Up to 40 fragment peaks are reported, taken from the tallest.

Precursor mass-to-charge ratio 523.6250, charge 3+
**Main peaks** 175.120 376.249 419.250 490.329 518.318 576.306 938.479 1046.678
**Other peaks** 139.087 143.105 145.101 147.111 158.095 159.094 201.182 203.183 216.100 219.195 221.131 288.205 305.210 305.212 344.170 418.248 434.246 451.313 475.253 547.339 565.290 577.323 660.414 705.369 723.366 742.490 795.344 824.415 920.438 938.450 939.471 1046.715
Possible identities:
1) [iTRAQ8plex]-NVINTFTQTAR, firm
Modifications: an iTRAQ 8-plex tag on the N-terminus | Explained intensity: 57% | Cleavages seen: 8 of 10 | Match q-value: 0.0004
Peak labels: 175.120 y1, 475.253 y4, 576.306 y5, 723.366 y6, 824.415 y7, 938.479 y8, 419.250 b1, 518.318 b2, 158.095 y1-NH3, 705.369 y6-H2O, 920.438 y8-H2O, 490.329 a2, 305.210 whole tag

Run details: The sample derives from Felis catus. Sample details: time: 7 days post-infection. The sample was digested using trypsin. Spectra from TripleTOF 5600.